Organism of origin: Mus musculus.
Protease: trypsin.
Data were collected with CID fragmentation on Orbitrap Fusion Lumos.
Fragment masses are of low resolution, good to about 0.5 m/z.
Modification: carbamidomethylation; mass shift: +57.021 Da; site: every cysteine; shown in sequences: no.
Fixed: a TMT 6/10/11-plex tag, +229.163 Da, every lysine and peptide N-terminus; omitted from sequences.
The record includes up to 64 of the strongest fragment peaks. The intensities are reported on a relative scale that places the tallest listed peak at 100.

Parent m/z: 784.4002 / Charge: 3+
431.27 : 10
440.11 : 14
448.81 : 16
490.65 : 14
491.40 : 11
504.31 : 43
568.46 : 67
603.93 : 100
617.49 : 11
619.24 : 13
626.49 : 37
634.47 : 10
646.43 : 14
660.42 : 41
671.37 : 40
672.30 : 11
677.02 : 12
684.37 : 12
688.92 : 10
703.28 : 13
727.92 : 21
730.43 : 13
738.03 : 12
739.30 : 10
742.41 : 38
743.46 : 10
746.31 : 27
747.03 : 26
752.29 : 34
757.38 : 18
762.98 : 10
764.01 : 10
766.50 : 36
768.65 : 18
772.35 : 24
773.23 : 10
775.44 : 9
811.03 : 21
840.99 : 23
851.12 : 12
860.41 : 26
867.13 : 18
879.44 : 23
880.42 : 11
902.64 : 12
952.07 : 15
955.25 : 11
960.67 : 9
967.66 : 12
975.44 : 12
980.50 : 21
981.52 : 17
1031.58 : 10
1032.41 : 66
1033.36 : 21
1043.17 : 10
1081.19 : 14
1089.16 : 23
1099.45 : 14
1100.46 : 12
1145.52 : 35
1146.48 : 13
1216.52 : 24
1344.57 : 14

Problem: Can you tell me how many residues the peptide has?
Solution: Peptide length = 19 residues.

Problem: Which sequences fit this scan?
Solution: ALQEAHQQALGDLQAEEDR (99%)

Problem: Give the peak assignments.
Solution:
- y5, 619.24
- y7, 860.41
- y8, 975.44
- y9, 1032.41
- y10, 1145.52
- y11, 1216.52
- y12, 1344.57
- y15^2, 840.99
- b4, 671.37
- b5, 742.41
- b6, 879.44
- b7^2, 504.31
- b8^2, 568.46
- b9^2, 603.93
- b10^2, 660.42
- b11^2, 688.92
- b12^2, 746.31
- b14^2, 867.13
- b15^2, 902.64
- b17^2, 1031.58
- b18^2, 1089.16
- b4 13C, 672.30
- b5 13C, 743.46
- b6 13C, 880.42
- y9 13C, 1033.36
- y10 13C, 1146.48

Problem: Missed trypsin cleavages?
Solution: No site was missed.

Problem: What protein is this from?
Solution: Myosin-7B (Myh7b, A2AQP0), residues 1005 to 1023.